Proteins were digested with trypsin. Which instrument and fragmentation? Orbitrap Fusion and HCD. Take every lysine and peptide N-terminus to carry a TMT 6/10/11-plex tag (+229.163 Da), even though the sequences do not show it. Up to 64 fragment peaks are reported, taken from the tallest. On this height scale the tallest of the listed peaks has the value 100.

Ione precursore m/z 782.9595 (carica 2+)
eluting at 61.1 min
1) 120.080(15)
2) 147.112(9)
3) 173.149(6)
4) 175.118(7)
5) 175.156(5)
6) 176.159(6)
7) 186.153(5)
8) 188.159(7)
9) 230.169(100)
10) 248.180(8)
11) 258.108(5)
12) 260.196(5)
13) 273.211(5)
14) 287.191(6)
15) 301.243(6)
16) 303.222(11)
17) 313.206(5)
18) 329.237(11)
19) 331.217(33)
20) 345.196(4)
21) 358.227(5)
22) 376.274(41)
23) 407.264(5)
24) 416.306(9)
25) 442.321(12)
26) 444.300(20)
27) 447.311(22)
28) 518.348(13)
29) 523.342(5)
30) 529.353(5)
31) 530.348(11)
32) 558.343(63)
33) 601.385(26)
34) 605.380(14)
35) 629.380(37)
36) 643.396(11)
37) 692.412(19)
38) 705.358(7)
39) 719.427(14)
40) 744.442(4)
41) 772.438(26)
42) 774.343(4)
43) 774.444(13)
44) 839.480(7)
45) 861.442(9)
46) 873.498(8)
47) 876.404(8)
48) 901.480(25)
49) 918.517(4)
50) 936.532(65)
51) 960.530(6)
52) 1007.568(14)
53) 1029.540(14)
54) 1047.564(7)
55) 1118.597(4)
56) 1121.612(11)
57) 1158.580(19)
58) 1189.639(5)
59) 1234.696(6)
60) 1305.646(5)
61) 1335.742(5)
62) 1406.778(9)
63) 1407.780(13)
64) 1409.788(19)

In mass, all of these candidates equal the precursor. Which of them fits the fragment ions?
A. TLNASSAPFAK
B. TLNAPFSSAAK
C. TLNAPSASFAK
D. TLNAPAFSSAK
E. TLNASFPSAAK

B

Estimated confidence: 99%
Fragment ions: [(376.274, "y1"), (447.311, "y2"), (518.348, "y3"), (605.380, "y4"), (692.412, "y5"), (839.480, "y6"), (936.532, "y7"), (1007.568, "y8"), (1121.612, "y9"), (1234.696, "y10"), (331.217, "b1"), (444.300, "b2"), (558.343, "b3"), (629.380, "b4"), (873.498, "b6"), (960.530, "b7"), (1047.564, "b8"), (1118.597, "b9"), (1189.639, "b10"), (918.517, "y7-H2O"), (303.222, "a1"), (416.306, "a2"), (530.348, "a3"), (601.385, "a4"), (774.444, "prec-NH3++"), (120.080, "imm. F"), (230.169, "intact tag")]